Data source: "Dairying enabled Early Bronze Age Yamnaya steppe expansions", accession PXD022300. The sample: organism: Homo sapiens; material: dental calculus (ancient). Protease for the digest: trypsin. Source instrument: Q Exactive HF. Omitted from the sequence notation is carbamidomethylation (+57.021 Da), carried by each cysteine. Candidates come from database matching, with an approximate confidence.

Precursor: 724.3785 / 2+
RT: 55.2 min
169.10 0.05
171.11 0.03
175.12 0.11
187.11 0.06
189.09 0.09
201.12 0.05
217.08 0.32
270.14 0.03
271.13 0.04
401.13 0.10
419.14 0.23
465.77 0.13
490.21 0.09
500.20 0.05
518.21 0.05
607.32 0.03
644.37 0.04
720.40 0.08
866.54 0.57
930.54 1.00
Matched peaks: 175.12 = y1; 607.32 = y5; 720.40 = y6; 930.54 = y8; 465.77 = y8(2+); 217.08 = b2; 419.14 = b4; 518.21 = b5; 866.54 = y8-CH4SO; 401.13 = b4-H2O; 500.20 = b5-H2O; 189.09 = a2; 490.21 = a5
Interpretation: SESDVPIIM[Oxidation]LTAR, 99%
Mods: oxidation on M9; Precursor mass error: +2.5 ppm; Intensity explained: 90%; Cleavages seen: 6 of 12; Measured neutral mass: 1446.742 Da